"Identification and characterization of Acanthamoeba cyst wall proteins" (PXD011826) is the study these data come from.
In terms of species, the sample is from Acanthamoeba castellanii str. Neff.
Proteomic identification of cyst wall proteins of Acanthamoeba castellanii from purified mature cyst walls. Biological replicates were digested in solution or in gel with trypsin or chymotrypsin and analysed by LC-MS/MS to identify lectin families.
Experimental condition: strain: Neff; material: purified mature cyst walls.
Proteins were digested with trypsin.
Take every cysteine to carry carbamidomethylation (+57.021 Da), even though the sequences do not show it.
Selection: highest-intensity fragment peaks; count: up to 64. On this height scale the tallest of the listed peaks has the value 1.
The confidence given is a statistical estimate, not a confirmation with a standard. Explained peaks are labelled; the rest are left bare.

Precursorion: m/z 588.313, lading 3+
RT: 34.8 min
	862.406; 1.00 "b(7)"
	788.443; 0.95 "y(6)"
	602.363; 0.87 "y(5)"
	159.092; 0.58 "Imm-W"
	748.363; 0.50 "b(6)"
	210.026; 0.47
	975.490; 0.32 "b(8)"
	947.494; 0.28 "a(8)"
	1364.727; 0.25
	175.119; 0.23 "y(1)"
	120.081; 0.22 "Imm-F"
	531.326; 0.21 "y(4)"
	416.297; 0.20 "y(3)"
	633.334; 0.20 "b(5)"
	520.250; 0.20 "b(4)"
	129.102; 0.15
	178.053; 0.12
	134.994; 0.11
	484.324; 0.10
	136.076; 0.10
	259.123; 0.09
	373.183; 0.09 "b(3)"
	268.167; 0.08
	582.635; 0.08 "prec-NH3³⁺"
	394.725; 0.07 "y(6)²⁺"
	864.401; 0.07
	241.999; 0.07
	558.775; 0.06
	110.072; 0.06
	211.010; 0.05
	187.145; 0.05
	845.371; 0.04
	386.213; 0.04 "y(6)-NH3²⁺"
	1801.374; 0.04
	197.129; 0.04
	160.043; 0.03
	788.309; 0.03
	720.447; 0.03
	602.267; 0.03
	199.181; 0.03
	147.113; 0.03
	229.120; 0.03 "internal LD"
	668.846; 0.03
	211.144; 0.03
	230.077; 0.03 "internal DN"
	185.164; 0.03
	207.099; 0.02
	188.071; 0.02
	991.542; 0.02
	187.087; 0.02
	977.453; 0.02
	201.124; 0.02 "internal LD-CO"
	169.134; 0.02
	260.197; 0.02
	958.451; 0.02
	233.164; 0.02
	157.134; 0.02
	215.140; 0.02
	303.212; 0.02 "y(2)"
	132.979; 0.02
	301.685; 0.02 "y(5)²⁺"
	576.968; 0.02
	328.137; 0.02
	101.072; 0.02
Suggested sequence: RTDFLDNLWADIKR (0.99)
PTMs: none
Elemental formula: C79H123N23O23
Theoretical neutral mass: 1761.9162 Da
Share of listed intensity explained: 71%
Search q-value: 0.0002
From protein: WH2 motif domain containing protein (ACA1_372620, L8GHP1)
Location: 211-224
Species: Acanthamoeba castellanii